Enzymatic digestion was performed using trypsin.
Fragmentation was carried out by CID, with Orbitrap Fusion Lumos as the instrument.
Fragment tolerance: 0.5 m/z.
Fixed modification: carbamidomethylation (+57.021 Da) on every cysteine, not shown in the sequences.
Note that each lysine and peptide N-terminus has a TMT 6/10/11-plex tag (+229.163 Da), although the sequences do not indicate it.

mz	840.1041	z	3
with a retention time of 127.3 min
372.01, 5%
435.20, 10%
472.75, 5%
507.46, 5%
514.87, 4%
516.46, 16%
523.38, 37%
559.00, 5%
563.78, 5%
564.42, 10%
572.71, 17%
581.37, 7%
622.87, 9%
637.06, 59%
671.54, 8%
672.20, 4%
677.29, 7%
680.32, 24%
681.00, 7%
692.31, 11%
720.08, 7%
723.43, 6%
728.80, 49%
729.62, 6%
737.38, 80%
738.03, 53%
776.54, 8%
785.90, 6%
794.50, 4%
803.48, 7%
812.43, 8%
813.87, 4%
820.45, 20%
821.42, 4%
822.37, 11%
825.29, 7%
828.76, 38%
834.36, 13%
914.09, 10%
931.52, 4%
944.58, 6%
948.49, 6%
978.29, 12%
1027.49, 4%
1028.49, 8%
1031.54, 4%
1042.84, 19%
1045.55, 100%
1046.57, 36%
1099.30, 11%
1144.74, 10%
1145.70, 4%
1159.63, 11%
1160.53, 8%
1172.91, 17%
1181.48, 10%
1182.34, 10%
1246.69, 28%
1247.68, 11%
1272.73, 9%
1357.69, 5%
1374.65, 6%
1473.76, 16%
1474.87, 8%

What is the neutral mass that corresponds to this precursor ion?
Evaluating 3 × (m/z − 1.00728) gives 2517.290 Da.

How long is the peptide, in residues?
19 residues long.

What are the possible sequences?
IRENMASLQSNPQQQELFR
Probability correct: 99%

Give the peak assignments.
435.20 y3, 472.75 b6++, 516.46 b7++, 523.38 y8++, 564.42 y4, 572.71 b8++, 637.06 b9++, 671.54 b10-H2O++, 680.32 b10++, 692.31 y5, 728.80 b11-H2O++ or b11-NH3++, 737.38 b11++, 785.90 b12++, 803.48 y6-NH3, 820.45 y6, 821.42 y6 isotope, 834.36 p-H2O+++, 914.09 b14++, 931.52 y7-NH3, 944.58 b6, 948.49 y7, 978.29 b15++, 1027.49 y8-H2O, 1028.49 y8-NH3, 1031.54 b7, 1042.84 b16++, 1045.55 y8, 1046.57 y8 isotope, 1099.30 b17++, 1144.74 b8, 1145.70 b8 isotope, 1159.63 y9, 1160.53 y9 isotope, 1172.91 b18++, 1246.69 y10, 1247.68 y10 isotope, 1272.73 b9, 1357.69 y11-NH3, 1374.65 y11, 1473.76 b11, 1474.87 b11 isotope

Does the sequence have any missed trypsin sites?
1 missed: after R2.

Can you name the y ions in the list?
y3, y4, y5, y6, y7, y8, y9, y10 and y11.